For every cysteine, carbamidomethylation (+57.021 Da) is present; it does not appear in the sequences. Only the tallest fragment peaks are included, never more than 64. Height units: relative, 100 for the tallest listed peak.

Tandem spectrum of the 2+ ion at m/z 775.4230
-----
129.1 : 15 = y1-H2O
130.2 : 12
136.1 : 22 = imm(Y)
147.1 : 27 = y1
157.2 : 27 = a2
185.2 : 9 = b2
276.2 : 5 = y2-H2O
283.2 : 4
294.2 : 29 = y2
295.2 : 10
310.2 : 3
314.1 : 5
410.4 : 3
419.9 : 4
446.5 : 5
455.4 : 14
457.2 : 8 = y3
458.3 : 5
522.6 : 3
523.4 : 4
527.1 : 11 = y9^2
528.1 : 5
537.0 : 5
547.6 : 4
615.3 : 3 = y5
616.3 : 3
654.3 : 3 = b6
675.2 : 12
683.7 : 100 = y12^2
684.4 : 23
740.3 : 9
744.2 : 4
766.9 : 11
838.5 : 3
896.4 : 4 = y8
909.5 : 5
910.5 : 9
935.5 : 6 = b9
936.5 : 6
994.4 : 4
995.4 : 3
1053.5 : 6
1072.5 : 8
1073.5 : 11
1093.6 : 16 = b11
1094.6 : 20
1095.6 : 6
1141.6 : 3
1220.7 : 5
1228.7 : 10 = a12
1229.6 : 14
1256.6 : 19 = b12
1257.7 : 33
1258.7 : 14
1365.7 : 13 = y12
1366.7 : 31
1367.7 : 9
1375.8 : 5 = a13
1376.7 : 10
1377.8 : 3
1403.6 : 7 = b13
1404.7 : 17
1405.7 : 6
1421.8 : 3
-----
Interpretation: ALPTDRPLASAYFK (99%)
Modified residues: none; Formula: C72H112N18O20; Mass error: +0.9 ppm; Share of listed intensity explained: 48%; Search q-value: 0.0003; From protein: Vitellogenin 5 precursor (vtg5, A0A8M1N6R0); Taxon: Danio rerio; Observed mass: 1548.831 Da

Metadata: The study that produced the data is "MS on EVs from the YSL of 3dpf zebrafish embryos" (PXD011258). Origin (species): Danio rerio. Protease: trypsin. MS/MS on LTQ Orbitrap, fragmentation by HCD. Fragment m/z values are accurate only to about 0.5.